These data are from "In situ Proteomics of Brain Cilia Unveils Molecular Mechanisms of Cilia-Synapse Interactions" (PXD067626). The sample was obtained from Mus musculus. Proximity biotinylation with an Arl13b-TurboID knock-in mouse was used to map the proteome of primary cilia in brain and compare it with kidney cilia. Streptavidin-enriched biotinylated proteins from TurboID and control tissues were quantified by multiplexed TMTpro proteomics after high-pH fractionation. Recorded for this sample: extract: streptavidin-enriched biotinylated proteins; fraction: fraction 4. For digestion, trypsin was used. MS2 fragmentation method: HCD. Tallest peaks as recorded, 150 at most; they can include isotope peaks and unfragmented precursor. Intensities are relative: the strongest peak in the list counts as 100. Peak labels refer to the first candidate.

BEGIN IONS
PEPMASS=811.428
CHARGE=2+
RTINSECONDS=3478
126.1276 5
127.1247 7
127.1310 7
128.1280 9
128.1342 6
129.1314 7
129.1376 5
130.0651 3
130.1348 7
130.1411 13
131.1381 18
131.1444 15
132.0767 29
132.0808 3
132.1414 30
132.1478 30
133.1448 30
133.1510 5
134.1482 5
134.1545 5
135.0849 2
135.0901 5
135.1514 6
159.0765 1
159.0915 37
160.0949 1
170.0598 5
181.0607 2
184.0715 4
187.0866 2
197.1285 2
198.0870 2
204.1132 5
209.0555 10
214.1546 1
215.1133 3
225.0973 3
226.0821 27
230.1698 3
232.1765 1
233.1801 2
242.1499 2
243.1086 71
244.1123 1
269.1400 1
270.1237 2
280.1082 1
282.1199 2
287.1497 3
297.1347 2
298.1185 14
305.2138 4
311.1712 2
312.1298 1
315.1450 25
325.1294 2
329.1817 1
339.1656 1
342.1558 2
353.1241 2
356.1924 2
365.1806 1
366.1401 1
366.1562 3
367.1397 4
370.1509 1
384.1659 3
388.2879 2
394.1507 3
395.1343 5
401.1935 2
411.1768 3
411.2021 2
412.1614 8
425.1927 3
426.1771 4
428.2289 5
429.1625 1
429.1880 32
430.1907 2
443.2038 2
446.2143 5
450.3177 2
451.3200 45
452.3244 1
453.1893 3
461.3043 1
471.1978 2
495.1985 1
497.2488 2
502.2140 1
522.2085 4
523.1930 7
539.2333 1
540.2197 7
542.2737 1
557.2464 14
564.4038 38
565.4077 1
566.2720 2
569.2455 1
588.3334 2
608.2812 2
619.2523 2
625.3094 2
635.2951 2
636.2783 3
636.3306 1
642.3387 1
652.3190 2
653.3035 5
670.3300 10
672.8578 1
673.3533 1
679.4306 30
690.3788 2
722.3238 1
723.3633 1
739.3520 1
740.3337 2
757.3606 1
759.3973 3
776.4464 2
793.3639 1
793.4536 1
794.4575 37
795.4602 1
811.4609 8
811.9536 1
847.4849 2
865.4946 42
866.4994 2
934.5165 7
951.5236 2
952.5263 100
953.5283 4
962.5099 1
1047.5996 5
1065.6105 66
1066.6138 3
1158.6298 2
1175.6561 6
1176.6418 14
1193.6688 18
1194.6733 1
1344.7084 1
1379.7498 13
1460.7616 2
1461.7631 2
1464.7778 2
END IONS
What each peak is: y1 = 451.3200, y2 = 564.4038, y3 = 679.4306, y4 = 794.4575, y5 = 865.4946, y6 = 952.5263, y7 = 1065.6105, y8 = 1193.6688, y9 = 1379.7498, y9²⁺ = 690.3788, b2 = 243.1086, b3 = 429.1880, b4 = 557.2464, b5 = 670.3300, b6 = 757.3606, y4-H2O = 776.4464, y5-H2O = 847.4849, y6-H2O = 934.5165, y7-H2O = 1047.5996, y8-H2O = 1175.6561, y8-NH3 = 1176.6418, y8-H2O²⁺ = 588.3334, b2-H2O = 225.0973, b2-NH3 = 226.0821, b3-H2O = 411.1768, b3-NH3 = 412.1614, b4-H2O = 539.2333, b4-NH3 = 540.2197, b5-H2O = 652.3190, b5-NH3 = 653.3035, b6-H2O = 739.3520, b6-NH3 = 740.3337, a2 = 215.1133, a3 = 401.1935, a5 = 642.3387, internal-SA = 159.0765, internal-QL-CO = 214.1546, internal-QL = 242.1499, internal-QW-CO = 287.1497, internal-QLS-H2O = 311.1712, internal-QW = 315.1450, internal-QLS = 329.1817, internal-WQL = 428.2289, internal-QWQ = 443.2038, immonium W = 159.0915, tag ion = 305.2138, reporter = 126.1276, reporter = 127.1247, reporter = 127.1310, reporter = 128.1280, reporter = 128.1342, reporter = 129.1314, reporter = 129.1376, reporter = 130.1348, reporter = 130.1411, reporter = 131.1381, reporter = 131.1444, reporter = 132.1414, reporter = 132.1478, reporter = 133.1448, reporter = 133.1510, reporter = 134.1482, reporter = 134.1545, reporter = 135.1514, immonium W M+1 = 160.0949, b2 M+1 = 244.1123, b3 M+1 = 430.1907, y1 M+1 = 452.3244, y2 M+1 = 565.4077, y4 M+1 = 795.4602, y5 M+1 = 866.4994, y6 M+1 = 953.5283, y7 M+1 = 1066.6138, y8 M+1 = 1194.6733
Ranking:
  NQWQLSADDLK(+304.21) (confident)
Formula: C65[13C]7H113N17[15N]2O23
Calculated mass: 1620.8432 Da
Bond coverage: 9 of 10
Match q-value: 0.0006
Protein: 2',3'-cyclic-nucleotide 3'-phosphodiesterase (Cnp, P16330)
Residues: 164-174
Observed mass: 1620.841 Da
Residues whose order the peaks leave open: N1-Q2